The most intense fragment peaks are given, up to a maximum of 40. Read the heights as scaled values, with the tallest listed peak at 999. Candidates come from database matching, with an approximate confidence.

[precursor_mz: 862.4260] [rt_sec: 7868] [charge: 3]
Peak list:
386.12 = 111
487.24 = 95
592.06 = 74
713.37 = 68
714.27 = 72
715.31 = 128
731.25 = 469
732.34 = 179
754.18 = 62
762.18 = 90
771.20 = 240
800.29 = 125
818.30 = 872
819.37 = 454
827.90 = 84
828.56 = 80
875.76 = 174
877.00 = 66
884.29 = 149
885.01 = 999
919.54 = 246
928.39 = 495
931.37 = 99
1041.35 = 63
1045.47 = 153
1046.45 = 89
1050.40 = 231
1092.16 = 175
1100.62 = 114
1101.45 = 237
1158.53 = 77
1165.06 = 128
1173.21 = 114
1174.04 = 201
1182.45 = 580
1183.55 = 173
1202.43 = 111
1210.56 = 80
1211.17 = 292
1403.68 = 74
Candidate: DAKVGPSEATLLNMLNISPFTYGM[+15.9949]
Posterior probability: 0.90
Other possibilities: n/a
Chemical formula: C114H181N27O37S2
Calculated monoisotopic mass: 2584.2553 Da
Error: +0.3 ppm
Share of listed intensity explained: 60%
Cleavages seen: 10 of 23
From protein: Large ribosomal subunit protein uL10 (rpp0, O74864)
Measured neutral mass: 2584.256 Da
Order not shown by the fragments: D1-L12, N13-M14, P19-F20
Peak annotations: 386.12 is y3; 487.24 is y4; 592.06 is b12++; 713.37 is y6-H2O; 731.25 is y6; 732.34 is y6 isotope; 771.20 is b15++; 800.29 is y7-H2O; 818.30 is y7; 819.37 is y7 isotope; 827.90 is b16++; 884.29 is b17++; 928.39 is b18++; 931.37 is y8; 1045.47 is y9; 1046.45 is y9 isotope; 1050.40 is b20++; 1100.62 is b21++; 1158.53 is y10; 1173.21 is b22-H2O++; 1182.45 is b22++; 1210.56 is b23++; 1403.68 is y12

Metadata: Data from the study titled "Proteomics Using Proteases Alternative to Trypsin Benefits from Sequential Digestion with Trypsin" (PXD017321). This sample is of Schizosaccharomyces pombe OY26 origin. MS/MS on LTQ Orbitrap Elite, fragmentation by CID. Fragment masses are of low resolution, good to about 0.5 m/z.